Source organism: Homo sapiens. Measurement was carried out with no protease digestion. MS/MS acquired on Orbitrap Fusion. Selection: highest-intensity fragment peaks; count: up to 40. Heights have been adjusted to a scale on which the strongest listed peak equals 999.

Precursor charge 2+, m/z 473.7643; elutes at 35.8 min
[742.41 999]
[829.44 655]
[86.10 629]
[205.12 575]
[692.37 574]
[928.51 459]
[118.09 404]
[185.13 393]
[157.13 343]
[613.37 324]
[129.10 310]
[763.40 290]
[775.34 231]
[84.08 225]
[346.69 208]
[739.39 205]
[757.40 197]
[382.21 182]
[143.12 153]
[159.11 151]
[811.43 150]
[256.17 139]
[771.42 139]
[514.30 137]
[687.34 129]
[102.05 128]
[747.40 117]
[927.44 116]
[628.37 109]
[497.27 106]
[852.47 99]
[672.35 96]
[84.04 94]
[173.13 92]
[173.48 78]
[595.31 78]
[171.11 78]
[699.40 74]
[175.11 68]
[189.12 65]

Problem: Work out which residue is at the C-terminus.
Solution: V = valine.

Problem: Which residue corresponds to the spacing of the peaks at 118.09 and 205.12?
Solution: Difference 87.03, in line with serine (S) (residue mass 87.03).

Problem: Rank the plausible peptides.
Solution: KLGTNVESV
Match confidence: 98%
Next best: none in contention

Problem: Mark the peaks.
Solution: b7 742.41, b8 829.44, imm(L/I) 86.10, y2 205.12, y1 118.09, b6 613.37, imm(K-NH3) 84.08, int. LG-CO 143.12, b8-H2O 811.43, b5 514.30, imm(E) 102.05, b5-NH3 497.27, imm(E-H2O) 84.04, int. LG 171.11
Looks chimeric with: ALAPSTM(ox)KI (2+, m/z 474.27): b2 185.13, b3 256.17, y5 595.31, y6 692.37, y7 763.40